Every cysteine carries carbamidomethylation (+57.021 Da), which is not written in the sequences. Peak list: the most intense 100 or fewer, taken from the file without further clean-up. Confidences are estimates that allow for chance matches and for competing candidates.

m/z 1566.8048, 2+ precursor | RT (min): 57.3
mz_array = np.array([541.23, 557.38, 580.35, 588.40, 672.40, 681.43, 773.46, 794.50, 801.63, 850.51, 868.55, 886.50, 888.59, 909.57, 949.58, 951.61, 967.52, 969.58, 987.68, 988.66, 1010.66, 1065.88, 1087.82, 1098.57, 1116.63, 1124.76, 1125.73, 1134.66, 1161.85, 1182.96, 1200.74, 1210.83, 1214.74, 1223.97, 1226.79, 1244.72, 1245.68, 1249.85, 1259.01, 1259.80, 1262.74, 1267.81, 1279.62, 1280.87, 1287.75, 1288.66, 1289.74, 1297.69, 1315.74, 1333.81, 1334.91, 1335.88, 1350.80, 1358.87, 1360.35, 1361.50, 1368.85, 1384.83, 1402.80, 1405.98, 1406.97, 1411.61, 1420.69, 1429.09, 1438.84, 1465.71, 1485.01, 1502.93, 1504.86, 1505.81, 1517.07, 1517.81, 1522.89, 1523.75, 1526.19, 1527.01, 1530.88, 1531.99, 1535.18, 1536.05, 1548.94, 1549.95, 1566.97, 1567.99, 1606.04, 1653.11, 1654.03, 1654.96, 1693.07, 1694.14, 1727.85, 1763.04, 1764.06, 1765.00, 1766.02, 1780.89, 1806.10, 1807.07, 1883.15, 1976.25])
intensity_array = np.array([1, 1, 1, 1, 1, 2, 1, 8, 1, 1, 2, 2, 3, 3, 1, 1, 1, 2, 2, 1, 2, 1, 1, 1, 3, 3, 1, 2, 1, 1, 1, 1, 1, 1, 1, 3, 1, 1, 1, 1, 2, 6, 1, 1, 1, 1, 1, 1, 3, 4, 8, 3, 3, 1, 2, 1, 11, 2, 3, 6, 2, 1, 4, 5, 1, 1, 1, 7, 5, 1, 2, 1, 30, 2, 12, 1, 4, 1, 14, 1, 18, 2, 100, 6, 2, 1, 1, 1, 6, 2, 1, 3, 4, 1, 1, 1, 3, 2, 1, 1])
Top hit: EM[Oxidation]PNAQGGTTPGGIISAEAPIHVSNVQLVTK
How sure: 99%
Modifications: oxidation on M2
Elemental formula: C134H222N38O46S
Calculated mass: 3131.5921 Da
Precursor mass error: +0.9 ppm
Share of listed intensity explained: 19%
Taxon: Cutibacterium granulosum
Residues whose order the peaks leave open: E1-M2, P3-G12, G13-I14, P20-I21, N25-V26, Q27-K31
Peak annotations:
541.23 b5-H2O
588.40 y5
773.46 a8
801.63 y7
888.59 y8
987.68 y9
988.66 y9 iso1
1124.76 y10
1125.73 y10 iso1
1334.91 y12
1335.88 y12 iso1
1405.98 y13
1406.97 y13 iso1
1429.09 y29++
1535.18 y14
1536.05 y14 iso1
1606.04 y15
1693.07 y16
1694.14 y16 iso1
1727.85 b18
1780.89 b19-H2O
1806.10 y17
1807.07 y17 iso1
1976.25 y19

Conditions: Species sampled: Cutibacterium granulosum DSM 20700. The protease here was trypsin. Spectra from Orbitrap Fusion Lumos, fragmentation method CID. Expect fragment mass errors of up to 0.5 m/z.